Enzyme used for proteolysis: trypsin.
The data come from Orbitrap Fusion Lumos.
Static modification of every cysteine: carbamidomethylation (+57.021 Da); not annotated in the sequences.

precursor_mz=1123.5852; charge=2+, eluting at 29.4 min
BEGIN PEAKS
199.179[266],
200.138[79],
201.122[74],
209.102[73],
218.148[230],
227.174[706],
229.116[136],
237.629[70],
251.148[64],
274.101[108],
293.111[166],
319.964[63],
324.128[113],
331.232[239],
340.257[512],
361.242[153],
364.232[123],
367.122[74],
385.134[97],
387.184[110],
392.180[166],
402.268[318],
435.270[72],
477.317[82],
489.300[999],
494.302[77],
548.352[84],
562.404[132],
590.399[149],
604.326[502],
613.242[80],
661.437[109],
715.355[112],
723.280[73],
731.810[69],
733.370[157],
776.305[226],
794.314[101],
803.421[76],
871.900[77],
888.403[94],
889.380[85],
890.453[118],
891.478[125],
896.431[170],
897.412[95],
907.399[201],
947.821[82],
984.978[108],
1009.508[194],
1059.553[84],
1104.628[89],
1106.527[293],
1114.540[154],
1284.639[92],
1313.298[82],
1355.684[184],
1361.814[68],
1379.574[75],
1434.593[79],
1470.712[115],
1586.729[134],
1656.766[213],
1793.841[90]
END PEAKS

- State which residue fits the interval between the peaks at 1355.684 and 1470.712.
  The gap is 115.028, which matches aspartate (D), residue mass 115.027.

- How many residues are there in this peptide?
  The peptide has 21 residues.

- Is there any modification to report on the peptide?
  Modifications to report: none.

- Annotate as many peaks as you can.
  361.242 -> y3, 803.421 -> y7, 890.453 -> y8, 1114.540 -> y10, 1284.639 -> y12, 1355.684 -> y13, 1470.712 -> y14, 1656.766 -> y16, 1793.841 -> y17, 897.412 -> y17++, 227.174 -> b2, 340.257 -> b3, 590.399 -> b5, 661.437 -> b6, 1009.508 -> y9-H2O, 984.978 -> b19-H2O++, 199.179 -> a2, 562.404 -> a5, 324.128 -> int(HAD), 364.232 -> int(IIH), 435.270 -> int(IIHA), 477.317 -> int(LIIH)

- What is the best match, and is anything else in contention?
  LLIIHADDAGLSHSENQATIK
ID confidence: 0.99

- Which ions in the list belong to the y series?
  y3, y7, y8, y10, y12, y13, y14, y16 and y17.

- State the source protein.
  YdjC family protein (Fjoh_0046, A5FNZ1), residues 36 to 56.

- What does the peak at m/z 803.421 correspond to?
  At m/z 803.421 the ion is y7, which denotes the last 7 residues (ENQATIK), charge 1+.

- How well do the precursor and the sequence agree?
  Error -6.4 ppm vs. calculated m/z 1123.5924.